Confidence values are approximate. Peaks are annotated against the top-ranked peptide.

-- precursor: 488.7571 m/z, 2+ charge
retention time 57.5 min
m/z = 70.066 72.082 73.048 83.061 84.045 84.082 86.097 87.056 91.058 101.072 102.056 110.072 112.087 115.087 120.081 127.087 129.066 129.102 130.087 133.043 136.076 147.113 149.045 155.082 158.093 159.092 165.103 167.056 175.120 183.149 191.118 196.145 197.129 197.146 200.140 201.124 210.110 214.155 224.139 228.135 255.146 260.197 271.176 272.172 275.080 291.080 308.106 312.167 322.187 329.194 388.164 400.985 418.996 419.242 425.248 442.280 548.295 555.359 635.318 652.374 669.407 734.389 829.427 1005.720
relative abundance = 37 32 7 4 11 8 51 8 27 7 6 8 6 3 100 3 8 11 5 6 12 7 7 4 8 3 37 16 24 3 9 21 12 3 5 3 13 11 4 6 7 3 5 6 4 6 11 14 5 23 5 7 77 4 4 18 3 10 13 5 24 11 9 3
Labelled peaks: y1 +R = 175.120; y2 +P = 272.172; y3 +G = 329.194; y4 +I = 442.280; y5 +L = 555.359; y6 +N = 669.407; y7 +C[Carbamidomethyl] = 829.427; b2 +FC[Carbamidomethyl] = 308.106; y1-NH3 = 158.093; y2-NH3 = 255.146; y3-NH3 = 312.167; y4-NH3 = 425.248; y6-NH3 = 652.374; int(GP-CO) = 127.087; int(GP) = 155.082; int(NL-CO) = 200.140; int(NL) = 228.135; int(C[Carbamidomethyl]N) = 275.080; int(C[Carbamidomethyl]NL) = 388.164; P immonium = 70.066; L/I immonium = 86.097; N immonium = 87.056; R-NH3 immonium = 112.087; F immonium = 120.081; C(cam) immonium = 133.043
Hits:
1. FC[Carbamidomethyl]NLIGPR | confident, 99%
Molecular formula: C43H69N13O11S
Calculated monoisotopic mass: 975.4960 Da
Mass error: +3.7 ppm
Matched intensity: 48%
Protein: Probable ATP-dependent RNA helicase DHX40 (DHX40, Q8IX18)
Residues: 241-248
Species: Homo sapiens

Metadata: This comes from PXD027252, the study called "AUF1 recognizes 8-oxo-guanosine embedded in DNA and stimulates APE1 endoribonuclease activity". This sample is of Homo sapiens origin. Recorded for this sample: treatment: bait: dsDNA with 8-oxo-riboG. Protease for the digest: trypsin. Which instrument and fragmentation? Q Exactive and HCD.